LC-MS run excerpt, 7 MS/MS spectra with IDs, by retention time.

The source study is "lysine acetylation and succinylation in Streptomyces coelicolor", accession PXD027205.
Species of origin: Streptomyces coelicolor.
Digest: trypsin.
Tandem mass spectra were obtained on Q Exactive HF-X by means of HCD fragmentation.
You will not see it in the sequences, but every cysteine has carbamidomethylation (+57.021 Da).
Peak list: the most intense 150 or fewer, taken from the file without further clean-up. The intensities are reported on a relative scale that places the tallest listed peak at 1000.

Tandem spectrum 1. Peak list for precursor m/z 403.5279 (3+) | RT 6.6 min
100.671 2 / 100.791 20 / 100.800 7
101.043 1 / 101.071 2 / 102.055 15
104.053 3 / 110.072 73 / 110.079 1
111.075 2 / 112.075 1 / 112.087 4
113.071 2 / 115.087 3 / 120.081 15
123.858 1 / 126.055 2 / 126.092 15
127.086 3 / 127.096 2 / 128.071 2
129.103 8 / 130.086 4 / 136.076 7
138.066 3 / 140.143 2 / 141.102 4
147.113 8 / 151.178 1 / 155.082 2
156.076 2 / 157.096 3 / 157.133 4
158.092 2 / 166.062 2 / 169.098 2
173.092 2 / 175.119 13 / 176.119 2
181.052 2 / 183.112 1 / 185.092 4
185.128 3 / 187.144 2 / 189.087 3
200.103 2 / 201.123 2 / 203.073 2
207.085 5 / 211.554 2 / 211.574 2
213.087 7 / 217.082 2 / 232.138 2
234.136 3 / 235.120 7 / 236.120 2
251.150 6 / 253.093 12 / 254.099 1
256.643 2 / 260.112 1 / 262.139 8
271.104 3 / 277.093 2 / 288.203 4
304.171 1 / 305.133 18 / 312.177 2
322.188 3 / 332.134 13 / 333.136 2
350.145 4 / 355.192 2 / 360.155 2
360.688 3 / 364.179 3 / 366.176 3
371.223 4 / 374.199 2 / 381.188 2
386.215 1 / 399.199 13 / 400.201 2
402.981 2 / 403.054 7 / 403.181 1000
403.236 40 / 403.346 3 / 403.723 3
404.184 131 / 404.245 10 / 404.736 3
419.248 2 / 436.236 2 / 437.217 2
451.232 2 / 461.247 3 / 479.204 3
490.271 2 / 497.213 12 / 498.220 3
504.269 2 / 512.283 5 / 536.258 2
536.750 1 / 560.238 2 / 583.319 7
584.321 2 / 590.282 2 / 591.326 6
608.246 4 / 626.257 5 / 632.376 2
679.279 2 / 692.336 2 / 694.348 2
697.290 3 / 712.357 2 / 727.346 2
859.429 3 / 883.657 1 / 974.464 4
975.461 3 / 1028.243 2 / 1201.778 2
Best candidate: HPDFEALHDK (almost certain)
Fragment ions:
* 102.055 = Imm-E
* 110.072 = Imm-H
* 111.075 = Imm-H isotope
* 120.081 = Imm-F
* 129.103 = y1-H2O
* 130.086 = y1-NH3
* 147.113 = y1
* 157.133 = AL-CO internal
* 185.092 = PD-CO internal
* 185.128 = AL internal
* 200.103 = y3++
* 213.087 = PD internal
* 235.120 = b2
* 236.120 = b2 isotope
* 251.150 = LH internal
* 253.093 = HD internal
* 254.099 = HD internal isotope
* 256.643 = y4++
* 262.139 = y2
* 322.188 = ALH internal
* 332.134 = b3-H2O
* 333.136 = b3-H2O isotope
* 350.145 = b3
* 360.155 = PDF internal
* 366.176 = LHD internal
* 381.188 = y3-H2O
* 399.199 = y3
* 400.201 = y3 isotope
* 437.217 = ALHD internal
* 451.232 = EALH internal
* 479.204 = b4-H2O
* 497.213 = b4
* 498.220 = b4 isotope
* 512.283 = y4
* 536.258 = y9++
* 560.238 = PDFEA internal
* 583.319 = y5
* 584.321 = y5 isotope
* 608.246 = b5-H2O
* 626.257 = b5
* 679.279 = b6-H2O
* 694.348 = y6-H2O
* 697.290 = b6
* 712.357 = y6
* 859.429 = y7
* 974.464 = y8
* 975.461 = y8 isotope

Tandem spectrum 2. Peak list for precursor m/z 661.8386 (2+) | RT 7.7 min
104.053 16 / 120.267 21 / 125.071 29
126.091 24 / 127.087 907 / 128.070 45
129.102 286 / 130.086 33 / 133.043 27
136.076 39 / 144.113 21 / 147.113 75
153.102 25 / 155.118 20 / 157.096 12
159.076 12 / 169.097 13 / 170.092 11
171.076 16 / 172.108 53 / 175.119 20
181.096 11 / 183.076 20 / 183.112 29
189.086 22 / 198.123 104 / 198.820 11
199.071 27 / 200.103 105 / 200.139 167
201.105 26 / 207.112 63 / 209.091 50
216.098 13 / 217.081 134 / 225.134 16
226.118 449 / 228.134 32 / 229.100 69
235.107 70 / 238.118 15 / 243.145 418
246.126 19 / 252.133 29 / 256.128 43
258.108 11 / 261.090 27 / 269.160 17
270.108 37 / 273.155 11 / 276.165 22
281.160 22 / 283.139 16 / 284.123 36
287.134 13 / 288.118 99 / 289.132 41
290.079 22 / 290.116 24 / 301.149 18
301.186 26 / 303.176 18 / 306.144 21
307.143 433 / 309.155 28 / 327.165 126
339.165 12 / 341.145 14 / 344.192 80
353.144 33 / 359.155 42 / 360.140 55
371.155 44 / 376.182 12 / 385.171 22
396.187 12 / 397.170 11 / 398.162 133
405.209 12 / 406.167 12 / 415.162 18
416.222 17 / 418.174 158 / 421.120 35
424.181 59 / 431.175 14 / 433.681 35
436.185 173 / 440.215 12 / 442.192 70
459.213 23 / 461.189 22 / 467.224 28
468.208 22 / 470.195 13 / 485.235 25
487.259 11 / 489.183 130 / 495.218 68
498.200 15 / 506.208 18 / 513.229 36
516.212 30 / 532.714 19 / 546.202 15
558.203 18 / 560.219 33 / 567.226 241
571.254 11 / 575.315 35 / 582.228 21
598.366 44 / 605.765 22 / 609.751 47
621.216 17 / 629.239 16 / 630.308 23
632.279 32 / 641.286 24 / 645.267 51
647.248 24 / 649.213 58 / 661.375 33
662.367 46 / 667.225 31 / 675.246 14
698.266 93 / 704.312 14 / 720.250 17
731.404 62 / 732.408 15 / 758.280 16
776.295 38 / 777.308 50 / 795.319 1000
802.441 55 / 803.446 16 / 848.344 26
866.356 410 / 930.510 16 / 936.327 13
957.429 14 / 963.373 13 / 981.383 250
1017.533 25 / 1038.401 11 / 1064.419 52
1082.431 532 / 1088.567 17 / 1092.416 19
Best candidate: AYASQAGVAVETR (highly likely)
Fragment ions:
* 136.076 = Imm-Y
* 175.119 = y1
* 207.112 = a2
* 235.107 = b2
* 276.165 = y2
* 306.144 = b3
* 405.209 = y3
* 575.315 = y5
* 731.404 = y7
* 732.408 = y7 isotope
* 802.441 = y8
* 803.446 = y8 isotope
* 1017.533 = y10
* 1088.567 = y11

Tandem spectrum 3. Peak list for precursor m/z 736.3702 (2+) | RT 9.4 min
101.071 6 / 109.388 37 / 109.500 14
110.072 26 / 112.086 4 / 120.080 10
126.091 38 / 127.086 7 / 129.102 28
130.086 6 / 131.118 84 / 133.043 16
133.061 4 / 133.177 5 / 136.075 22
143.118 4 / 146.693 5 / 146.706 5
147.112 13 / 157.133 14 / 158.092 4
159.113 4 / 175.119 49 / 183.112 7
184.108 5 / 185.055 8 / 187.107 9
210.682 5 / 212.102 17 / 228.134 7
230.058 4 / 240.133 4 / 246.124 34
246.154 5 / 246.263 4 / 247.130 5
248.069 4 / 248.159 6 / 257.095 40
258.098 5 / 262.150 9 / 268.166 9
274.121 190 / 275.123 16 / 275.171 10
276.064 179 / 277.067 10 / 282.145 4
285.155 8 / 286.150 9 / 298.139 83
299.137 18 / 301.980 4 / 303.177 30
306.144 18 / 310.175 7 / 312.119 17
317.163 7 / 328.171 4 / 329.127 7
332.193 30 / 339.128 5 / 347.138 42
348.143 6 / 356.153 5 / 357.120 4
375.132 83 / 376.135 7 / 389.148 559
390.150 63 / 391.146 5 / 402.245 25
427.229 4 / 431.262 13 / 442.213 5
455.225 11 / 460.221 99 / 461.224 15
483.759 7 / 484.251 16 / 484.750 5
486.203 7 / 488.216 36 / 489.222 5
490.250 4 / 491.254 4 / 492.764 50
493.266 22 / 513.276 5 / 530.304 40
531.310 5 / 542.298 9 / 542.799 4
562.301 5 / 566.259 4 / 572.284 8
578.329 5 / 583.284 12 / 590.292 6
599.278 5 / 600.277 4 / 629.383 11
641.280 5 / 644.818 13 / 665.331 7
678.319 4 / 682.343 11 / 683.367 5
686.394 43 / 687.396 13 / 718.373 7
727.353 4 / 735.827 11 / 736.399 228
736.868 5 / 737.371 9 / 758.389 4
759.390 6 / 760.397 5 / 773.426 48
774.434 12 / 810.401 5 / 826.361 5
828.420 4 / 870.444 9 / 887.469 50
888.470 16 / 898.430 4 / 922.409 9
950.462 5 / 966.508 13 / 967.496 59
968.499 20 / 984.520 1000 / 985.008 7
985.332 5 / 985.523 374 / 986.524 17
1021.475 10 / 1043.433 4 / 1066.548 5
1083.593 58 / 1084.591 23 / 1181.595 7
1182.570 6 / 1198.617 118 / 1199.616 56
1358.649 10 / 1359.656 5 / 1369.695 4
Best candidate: ICDVPNSGVQVQR (almost certain)
Fragment ions:
* 101.071 = Imm-Q
* 112.086 = Imm-R-NH3
* 133.043 = Imm-C(cam)
* 158.092 = y1-NH3
* 175.119 = y1
* 184.108 = PN-CO internal
* 212.102 = PN internal
* 228.134 = VQ internal
* 246.124 = a2
* 247.130 = a2 isotope
* 248.069 = CD-CO internal
* 274.121 = b2
* 275.123 = b2 isotope
* 276.064 = CD internal
* 277.067 = CD internal isotope
* 285.155 = GVQ internal
* 286.150 = y2-NH3
* 299.137 = PNS internal
* 303.177 = y2
* 356.153 = PNSG internal
* 375.132 = CDV internal
* 376.135 = CDV internal isotope
* 389.148 = b3
* 390.150 = b3 isotope
* 402.245 = y3
* 455.225 = PNSGV internal
* 460.221 = a4
* 461.224 = a4 isotope
* 483.759 = y9-H2O++
* 484.251 = y9-NH3++
* 484.750 = y9-NH3++ isotope
* 488.216 = b4
* 489.222 = b4 isotope
* 492.764 = y9++
* 493.266 = y9++ isotope
* 513.276 = y4-NH3
* 530.304 = y4
* 531.310 = y4 isotope
* 542.298 = y10++
* 542.799 = y10++ isotope
* 583.284 = PNSGVQ internal
* 686.394 = y6
* 687.396 = y6 isotope
* 773.426 = y7
* 774.434 = y7 isotope
* 870.444 = y8-NH3
* 887.469 = y8
* 888.470 = y8 isotope
* 966.508 = y9-H2O
* 967.496 = y9-NH3
* 968.499 = y9-NH3 isotope
* 984.520 = y9
* 985.523 = y9 isotope
* 986.524 = y9 2nd isotope
* 1083.593 = y10
* 1084.591 = y10 isotope
* 1181.595 = y11-NH3
* 1198.617 = y11
* 1199.616 = y11 isotope
* 1358.649 = y12
* 1359.656 = y12 isotope

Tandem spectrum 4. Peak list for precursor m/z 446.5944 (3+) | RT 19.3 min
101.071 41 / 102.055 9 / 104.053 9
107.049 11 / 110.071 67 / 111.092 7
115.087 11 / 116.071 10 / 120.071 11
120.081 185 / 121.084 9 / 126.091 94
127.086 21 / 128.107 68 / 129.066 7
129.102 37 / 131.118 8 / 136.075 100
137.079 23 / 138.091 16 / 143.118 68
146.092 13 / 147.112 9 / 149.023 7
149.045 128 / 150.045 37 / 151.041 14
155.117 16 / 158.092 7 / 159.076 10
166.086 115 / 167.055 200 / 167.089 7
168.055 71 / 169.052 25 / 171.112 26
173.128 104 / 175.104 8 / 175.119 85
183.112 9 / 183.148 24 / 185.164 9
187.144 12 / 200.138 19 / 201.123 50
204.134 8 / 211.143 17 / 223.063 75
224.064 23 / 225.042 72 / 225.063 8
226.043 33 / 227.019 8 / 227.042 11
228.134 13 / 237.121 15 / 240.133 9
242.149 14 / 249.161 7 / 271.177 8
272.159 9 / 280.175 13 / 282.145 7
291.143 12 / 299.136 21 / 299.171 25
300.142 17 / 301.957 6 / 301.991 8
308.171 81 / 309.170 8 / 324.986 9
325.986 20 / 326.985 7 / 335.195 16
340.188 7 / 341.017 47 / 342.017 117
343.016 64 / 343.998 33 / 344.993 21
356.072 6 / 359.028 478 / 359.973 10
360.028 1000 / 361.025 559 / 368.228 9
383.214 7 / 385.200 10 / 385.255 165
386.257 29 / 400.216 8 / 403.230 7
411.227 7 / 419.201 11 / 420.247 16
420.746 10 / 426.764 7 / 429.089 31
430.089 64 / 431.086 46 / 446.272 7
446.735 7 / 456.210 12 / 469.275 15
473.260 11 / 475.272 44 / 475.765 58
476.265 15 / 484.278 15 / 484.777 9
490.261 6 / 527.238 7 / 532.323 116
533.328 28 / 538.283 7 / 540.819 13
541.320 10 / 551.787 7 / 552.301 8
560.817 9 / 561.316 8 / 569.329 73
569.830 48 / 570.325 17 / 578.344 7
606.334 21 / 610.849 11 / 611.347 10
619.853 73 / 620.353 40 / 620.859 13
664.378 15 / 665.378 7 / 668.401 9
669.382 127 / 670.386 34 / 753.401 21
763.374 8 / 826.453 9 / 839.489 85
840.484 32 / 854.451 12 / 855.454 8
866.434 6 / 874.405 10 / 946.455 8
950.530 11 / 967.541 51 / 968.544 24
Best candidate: VTGLQK(ac)HFPIR (almost certain)
Fragment ions:
* 101.071 = Imm-Q
* 110.071 = Imm-H
* 120.081 = Imm-F
* 121.084 = Imm-F isotope
* 126.091 = Imm-K(ac)-NH3
* 143.118 = Imm-K(ac)
* 158.092 = y1-NH3
* 173.128 = a2
* 175.119 = y1
* 183.112 = b2-H2O
* 201.123 = b2
* 240.133 = b3-H2O
* 271.177 = y2-NH3
* 272.159 = TGL internal
* 299.171 = GLQ internal
* 335.195 = b6++
* 368.228 = y3-NH3
* 385.255 = y3
* 386.257 = y3 isotope
* 400.216 = TGLQ internal
* 420.247 = y6++
* 420.746 = y6++ isotope
* 469.275 = GLQK(ac) internal
* 475.765 = y7-NH3++
* 476.265 = y7-NH3++ isotope
* 484.278 = y7++
* 484.777 = y7++ isotope
* 532.323 = y4
* 533.328 = y4 isotope
* 540.819 = y8++
* 541.320 = y8++ isotope
* 560.817 = y9-NH3++
* 561.316 = y9-NH3++ isotope
* 569.329 = y9++
* 569.830 = y9++ isotope
* 610.849 = y10-H2O++
* 611.347 = y10-H2O++ isotope
* 619.853 = y10++
* 620.353 = y10++ isotope
* 620.859 = y10++ 2nd isotope
* 669.382 = parent++
* 839.489 = y6
* 967.541 = y7
* 968.544 = y7 isotope

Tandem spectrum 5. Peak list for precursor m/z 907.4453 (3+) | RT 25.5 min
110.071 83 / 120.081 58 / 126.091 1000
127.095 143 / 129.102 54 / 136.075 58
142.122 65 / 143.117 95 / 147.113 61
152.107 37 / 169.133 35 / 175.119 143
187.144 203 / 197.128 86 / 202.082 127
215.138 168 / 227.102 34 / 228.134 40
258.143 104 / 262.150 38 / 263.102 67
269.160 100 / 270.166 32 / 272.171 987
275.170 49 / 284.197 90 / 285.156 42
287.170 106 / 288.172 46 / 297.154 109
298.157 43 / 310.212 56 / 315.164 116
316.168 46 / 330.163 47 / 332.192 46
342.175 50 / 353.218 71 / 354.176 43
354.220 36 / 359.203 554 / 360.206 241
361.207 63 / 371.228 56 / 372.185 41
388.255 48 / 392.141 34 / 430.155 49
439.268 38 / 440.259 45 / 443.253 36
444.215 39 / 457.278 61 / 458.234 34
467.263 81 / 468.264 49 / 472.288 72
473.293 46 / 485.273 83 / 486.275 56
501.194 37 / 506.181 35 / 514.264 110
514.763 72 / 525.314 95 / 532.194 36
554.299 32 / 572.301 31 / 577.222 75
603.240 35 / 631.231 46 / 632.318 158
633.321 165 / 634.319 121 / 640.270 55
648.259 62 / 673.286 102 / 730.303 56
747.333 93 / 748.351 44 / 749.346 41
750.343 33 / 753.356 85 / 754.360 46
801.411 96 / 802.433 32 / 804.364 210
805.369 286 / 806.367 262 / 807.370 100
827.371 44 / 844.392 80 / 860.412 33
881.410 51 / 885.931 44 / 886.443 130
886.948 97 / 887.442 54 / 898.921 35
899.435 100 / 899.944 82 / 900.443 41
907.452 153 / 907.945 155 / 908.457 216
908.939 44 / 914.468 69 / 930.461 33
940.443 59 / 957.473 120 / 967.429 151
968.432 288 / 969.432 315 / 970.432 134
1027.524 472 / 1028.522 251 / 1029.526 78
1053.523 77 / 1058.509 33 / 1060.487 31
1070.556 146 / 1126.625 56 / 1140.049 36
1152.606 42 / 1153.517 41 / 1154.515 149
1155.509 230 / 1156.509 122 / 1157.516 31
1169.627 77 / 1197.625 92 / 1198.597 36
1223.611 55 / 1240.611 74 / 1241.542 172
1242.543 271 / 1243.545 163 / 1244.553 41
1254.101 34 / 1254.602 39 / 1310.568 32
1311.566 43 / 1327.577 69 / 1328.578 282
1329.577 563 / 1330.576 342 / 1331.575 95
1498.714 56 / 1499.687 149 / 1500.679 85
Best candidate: LTLDYTTDHYGAATK(ac)PEFEHLQK (highly likely)
Fragment ions:
* 110.071 = Imm-H
* 120.081 = Imm-F
* 126.091 = Imm-K(ac)-NH3
* 127.095 = Imm-K(ac)-NH3 isotope
* 129.102 = y1-H2O
* 136.075 = Imm-Y
* 143.117 = Imm-K(ac)
* 147.113 = y1
* 187.144 = a2
* 197.128 = b2-H2O
* 215.138 = b2
* 258.143 = y2-NH3
* 275.170 = y2
* 310.212 = b3-H2O
* 371.228 = y3-NH3
* 388.255 = y3
* 443.253 = b4
* 514.264 = y8++
* 514.763 = y8++ isotope
* 525.314 = y4
* 753.356 = b14-H2O++
* 930.461 = y7
* 1027.524 = y8
* 1028.522 = y8 isotope
* 1029.526 = y8 2nd isotope
* 1060.487 = b9
* 1197.625 = y9

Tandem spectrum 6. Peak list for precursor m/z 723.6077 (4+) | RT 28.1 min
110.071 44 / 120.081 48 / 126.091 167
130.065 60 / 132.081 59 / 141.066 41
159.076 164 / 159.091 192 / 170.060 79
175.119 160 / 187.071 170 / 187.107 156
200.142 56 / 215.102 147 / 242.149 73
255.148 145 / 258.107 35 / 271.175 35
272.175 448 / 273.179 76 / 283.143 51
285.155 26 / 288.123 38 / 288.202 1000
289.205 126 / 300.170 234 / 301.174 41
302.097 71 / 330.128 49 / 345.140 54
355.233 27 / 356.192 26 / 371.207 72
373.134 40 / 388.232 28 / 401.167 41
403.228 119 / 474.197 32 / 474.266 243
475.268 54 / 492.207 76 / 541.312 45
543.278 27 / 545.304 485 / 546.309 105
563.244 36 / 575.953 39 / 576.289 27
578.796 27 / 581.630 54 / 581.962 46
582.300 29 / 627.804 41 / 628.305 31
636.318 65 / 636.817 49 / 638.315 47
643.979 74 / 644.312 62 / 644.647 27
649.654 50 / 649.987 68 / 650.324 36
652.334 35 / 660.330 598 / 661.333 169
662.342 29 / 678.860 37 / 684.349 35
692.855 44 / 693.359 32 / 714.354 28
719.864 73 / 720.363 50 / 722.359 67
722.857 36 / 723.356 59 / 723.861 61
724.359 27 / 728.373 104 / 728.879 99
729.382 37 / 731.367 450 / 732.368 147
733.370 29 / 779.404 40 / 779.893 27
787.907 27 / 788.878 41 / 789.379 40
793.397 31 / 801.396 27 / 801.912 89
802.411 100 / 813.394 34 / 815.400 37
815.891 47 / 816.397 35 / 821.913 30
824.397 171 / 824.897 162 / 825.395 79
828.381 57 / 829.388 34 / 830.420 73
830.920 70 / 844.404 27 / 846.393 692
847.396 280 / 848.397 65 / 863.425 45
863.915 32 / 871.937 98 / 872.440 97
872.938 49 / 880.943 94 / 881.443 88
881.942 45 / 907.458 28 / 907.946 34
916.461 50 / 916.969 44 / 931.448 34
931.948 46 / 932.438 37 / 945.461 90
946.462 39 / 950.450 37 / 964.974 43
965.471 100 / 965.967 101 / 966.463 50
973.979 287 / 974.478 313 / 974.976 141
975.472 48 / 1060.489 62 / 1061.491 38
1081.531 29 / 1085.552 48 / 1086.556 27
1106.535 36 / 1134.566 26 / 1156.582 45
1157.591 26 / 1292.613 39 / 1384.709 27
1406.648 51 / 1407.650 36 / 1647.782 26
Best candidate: WLAK(ac)NGEGVHHIAFGTADVDADAADIR (almost certain)
Fragment ions:
* 110.071 = Imm-H
* 120.081 = Imm-F
* 126.091 = Imm-K(ac)-NH3
* 141.066 = GT-H2O internal
* 159.076 = GT internal
* 159.091 = Imm-W
* 175.119 = y1
* 187.071 = GE internal
* 187.107 = DV-CO internal
* 215.102 = DV internal
* 242.149 = AK(ac) internal
* 258.107 = ADA internal
* 271.175 = y2-NH3
* 272.175 = a2
* 273.179 = a2 isotope
* 285.155 = K(ac)N internal
* 288.202 = y2
* 289.205 = y2 isotope
* 300.170 = b2
* 301.174 = b2 isotope
* 302.097 = DAD internal
* 330.128 = DVD internal
* 345.140 = GTAD internal
* 355.233 = LAK(ac) internal
* 356.192 = AK(ac)N internal
* 371.207 = b3
* 373.134 = DADA internal
* 401.167 = ADVD internal
* 403.228 = y3
* 474.266 = y4
* 475.268 = y4 isotope
* 541.312 = b4
* 545.304 = y5
* 546.309 = y5 isotope
* 627.804 = b11-NH3++
* 628.305 = b11-NH3++ isotope
* 636.318 = b11++
* 636.817 = b11++ isotope
* 649.654 = b18+++
* 649.987 = b18+++ isotope
* 650.324 = b18+++ 2nd isotope
* 660.330 = y6
* 661.333 = y6 isotope
* 662.342 = y6 2nd isotope
* 684.349 = b12-NH3++
* 692.855 = b12++
* 693.359 = b12++ isotope
* 719.864 = b13-NH3++
* 720.363 = b13-NH3++ isotope
* 728.373 = b13++
* 728.879 = b13++ isotope
* 729.382 = b13++ 2nd isotope
* 731.367 = y7
* 732.368 = y7 isotope
* 733.370 = y7 2nd isotope
* 793.397 = b14-NH3++
* 801.912 = b14++
* 802.411 = b14++ isotope
* 821.913 = b15-NH3++
* 824.397 = b7-NH3
* 825.395 = b7-NH3 isotope
* 828.381 = y8-H2O
* 829.388 = y8-H2O isotope
* 830.420 = b15++
* 830.920 = b15++ isotope
* 846.393 = y8
* 847.396 = y8 isotope
* 848.397 = y8 2nd isotope
* 871.937 = b16-H2O++
* 872.440 = b16-H2O++ isotope
* 872.938 = b16-H2O++ 2nd isotope
* 880.943 = b16++
* 881.443 = b16++ isotope
* 881.942 = b16++ 2nd isotope
* 907.458 = b17-H2O++
* 907.946 = b17-NH3++
* 916.461 = b17++
* 916.969 = b17++ isotope
* 945.461 = y9
* 946.462 = y9 isotope
* 964.974 = b18-H2O++
* 965.471 = b18-NH3++
* 965.967 = b18-NH3++ isotope
* 966.463 = b18-NH3++ 2nd isotope
* 973.979 = b18++
* 974.478 = b18++ isotope
* 974.976 = b18++ 2nd isotope
* 975.472 = b18++ 3rd isotope
* 1060.489 = y10
* 1061.491 = y10 isotope
* 1134.566 = b10
* 1384.709 = b12

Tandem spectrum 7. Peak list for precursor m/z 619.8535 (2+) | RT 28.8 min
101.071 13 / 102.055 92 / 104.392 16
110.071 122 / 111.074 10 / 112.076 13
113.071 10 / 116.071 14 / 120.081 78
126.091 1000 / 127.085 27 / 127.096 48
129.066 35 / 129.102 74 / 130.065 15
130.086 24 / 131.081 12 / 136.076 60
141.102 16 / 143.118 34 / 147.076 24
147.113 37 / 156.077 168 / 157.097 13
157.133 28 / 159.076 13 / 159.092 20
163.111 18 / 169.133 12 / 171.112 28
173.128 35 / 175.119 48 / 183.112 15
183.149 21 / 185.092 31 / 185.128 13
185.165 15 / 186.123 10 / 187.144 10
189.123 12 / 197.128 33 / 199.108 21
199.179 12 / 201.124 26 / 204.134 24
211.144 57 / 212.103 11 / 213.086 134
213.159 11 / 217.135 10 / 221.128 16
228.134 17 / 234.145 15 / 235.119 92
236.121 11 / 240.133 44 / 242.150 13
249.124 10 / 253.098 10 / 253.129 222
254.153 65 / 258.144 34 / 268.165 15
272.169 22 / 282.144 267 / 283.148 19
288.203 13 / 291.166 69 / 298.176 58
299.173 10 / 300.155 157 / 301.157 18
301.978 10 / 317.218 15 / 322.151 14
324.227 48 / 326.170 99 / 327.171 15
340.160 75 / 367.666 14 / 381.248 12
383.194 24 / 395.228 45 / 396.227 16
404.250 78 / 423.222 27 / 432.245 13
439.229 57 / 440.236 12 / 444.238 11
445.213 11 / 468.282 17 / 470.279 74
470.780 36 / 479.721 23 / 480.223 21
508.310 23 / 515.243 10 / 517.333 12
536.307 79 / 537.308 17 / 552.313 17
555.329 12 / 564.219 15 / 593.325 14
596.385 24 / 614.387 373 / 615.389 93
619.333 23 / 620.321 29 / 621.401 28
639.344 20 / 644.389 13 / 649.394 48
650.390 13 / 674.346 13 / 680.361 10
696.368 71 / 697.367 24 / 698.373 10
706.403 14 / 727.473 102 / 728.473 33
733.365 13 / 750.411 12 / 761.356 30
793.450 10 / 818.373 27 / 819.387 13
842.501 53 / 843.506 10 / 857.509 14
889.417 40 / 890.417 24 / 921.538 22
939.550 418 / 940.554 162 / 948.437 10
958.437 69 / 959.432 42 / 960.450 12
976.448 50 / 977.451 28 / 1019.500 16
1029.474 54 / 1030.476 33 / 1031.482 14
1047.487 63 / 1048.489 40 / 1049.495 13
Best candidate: EK(ac)PDIPLIGSK (almost certain)
Fragment ions:
* 102.055 = a1
* 126.091 = Imm-K(ac)-NH3
* 127.096 = Imm-K(ac)-NH3 isotope
* 129.102 = y1-H2O
* 130.086 = y1-NH3
* 143.118 = Imm-K(ac)
* 147.113 = y1
* 234.145 = y2
* 240.133 = IGS-H2O internal
* 258.144 = IGS internal
* 282.144 = b2-H2O
* 283.148 = b2-H2O isotope
* 291.166 = y3
* 300.155 = b2
* 301.157 = b2 isotope
* 324.227 = IPL internal
* 326.170 = PDI internal
* 327.171 = PDI internal isotope
* 381.248 = PLIG internal
* 383.194 = K(ac)PD internal
* 404.250 = y4
* 423.222 = PDIP internal
* 468.282 = PLIGS internal
* 470.279 = y9++
* 470.780 = y9++ isotope
* 517.333 = y5
* 536.307 = PDIPL internal
* 537.308 = PDIPL internal isotope
* 555.329 = y10++
* 614.387 = y6
* 615.389 = y6 isotope
* 649.394 = PDIPLI internal
* 727.473 = y7
* 728.473 = y7 isotope
* 842.501 = y8
* 843.506 = y8 isotope
* 921.538 = y9-H2O
* 939.550 = y9
* 940.554 = y9 isotope